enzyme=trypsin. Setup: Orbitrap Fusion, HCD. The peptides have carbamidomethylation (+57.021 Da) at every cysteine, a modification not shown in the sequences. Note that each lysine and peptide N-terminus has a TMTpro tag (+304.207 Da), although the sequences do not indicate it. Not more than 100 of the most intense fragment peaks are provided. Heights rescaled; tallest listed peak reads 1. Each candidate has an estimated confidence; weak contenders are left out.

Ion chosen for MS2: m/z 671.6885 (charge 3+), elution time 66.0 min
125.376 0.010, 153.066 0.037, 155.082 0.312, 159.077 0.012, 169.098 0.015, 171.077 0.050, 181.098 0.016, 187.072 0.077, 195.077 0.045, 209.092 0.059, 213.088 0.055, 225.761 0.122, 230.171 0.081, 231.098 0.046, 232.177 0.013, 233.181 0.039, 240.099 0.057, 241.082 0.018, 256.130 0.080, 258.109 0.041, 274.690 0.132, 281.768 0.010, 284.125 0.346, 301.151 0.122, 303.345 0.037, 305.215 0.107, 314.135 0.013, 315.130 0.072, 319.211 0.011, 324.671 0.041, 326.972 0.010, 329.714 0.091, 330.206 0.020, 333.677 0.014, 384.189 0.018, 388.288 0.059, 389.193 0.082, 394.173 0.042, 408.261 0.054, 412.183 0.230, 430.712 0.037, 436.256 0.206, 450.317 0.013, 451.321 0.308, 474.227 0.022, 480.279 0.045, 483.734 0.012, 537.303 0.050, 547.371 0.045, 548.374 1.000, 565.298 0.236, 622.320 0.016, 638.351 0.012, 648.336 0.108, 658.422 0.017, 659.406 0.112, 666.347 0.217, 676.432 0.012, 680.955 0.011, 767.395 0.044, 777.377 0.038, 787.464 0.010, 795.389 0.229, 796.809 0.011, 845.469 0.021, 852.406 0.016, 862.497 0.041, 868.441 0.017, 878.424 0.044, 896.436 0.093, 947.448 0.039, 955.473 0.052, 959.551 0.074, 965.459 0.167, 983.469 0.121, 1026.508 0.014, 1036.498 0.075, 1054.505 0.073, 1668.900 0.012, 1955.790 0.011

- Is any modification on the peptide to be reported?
  No, none.

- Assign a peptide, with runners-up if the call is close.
  METETSAPGEQPK 0.99

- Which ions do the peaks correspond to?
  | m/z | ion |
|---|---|
| 155.082 | int(PG) |
| 159.077 | int(SA) |
| 169.098 | int(AP) |
| 187.072 | int(GE) |
| 213.088 | int(ET-H2O) |
| 231.098 | int(ET) |
| 240.099 | int(EQ-H2O) |
| 256.130 | int(SAP) |
| 258.109 | int(EQ) |
| 274.690 | y2^2+ |
| 284.125 | int(PGE) |
| 305.215 | intact tag |
| 315.130 | int(GEQ) |
| 330.206 | y3-NH3^2+ |
| 408.261 | a1 |
| 412.183 | int(PGEQ) |
| 436.256 | b1 |
| 451.321 | y1 |
| 480.279 | y6^2+ |
| 537.303 | a2 |
| 548.374 | y2 |
| 565.298 | b2 |
| 638.351 | a3 |
| 648.336 | b3-H2O |
| 658.422 | y3-H2O |
| 659.406 | y3-NH3 |
| 666.347 | b3 |
| 676.432 | y3 |
| 767.395 | a4 |
| 777.377 | b4-H2O |
| 787.464 | y4-H2O |
| 795.389 | b4 |
| 845.469 | y5-NH3 |
| 862.497 | y5 |
| 868.441 | a5 |
| 878.424 | b5-H2O |
| 896.436 | b5 |
| 955.473 | a6 |
| 959.551 | y6 |
| 965.459 | b6-H2O |
| 983.469 | b6 |
| 1026.508 | a7 |
| 1036.498 | b7-H2O |
| 1054.505 | b7 |

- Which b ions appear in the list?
  b1, b2, b3, b4, b5, b6 and b7.

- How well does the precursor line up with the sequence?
  The calculated m/z is 671.6867, so the error is +2.7 ppm.